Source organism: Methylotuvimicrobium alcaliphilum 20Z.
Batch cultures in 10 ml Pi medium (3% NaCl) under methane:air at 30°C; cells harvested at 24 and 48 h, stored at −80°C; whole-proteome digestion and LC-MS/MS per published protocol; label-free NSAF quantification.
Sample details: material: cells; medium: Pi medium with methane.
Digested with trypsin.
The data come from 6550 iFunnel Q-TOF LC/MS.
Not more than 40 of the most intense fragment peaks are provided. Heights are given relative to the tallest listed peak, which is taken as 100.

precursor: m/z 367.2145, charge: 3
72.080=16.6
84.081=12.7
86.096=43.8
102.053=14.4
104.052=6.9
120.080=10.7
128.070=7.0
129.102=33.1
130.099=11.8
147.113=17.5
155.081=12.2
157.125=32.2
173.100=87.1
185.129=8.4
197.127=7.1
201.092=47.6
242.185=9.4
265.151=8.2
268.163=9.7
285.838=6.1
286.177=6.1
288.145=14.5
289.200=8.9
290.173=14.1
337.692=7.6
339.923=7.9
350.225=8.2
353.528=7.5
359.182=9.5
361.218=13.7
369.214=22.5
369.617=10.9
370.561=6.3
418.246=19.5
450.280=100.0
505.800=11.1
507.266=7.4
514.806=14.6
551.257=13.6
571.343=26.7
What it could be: {"AESLKPVIDK": "99%"}
Theoretical neutral mass: 1098.6285 Da; Mass error: -6.2 ppm; Intensity explained: 43%; Backbone bonds with an ion: 5 of 9; From protein: Tat pathway signal sequence domain protein (MEALZ_2282, G4SU57); Location: 153-162; Taxon: Methylotuvimicrobium alcaliphilum; Neutral mass: 1098.622 Da; Residues whose order the peaks leave open: S3-L4, P6-D9
Fragment matches: imm(V) = 72.080, imm(K-NH3) = 84.081, imm(L/I) = 86.096, y1-H2O = 129.102, y1 = 147.113, b5(2+) = 265.151, y5(2+) = 286.177, y6(2+) = 350.225, p-H2O(3+) = 361.218, y8(2+) = 450.280, y9-H2O(2+) = 505.800, y9(2+) = 514.806, y5 = 571.343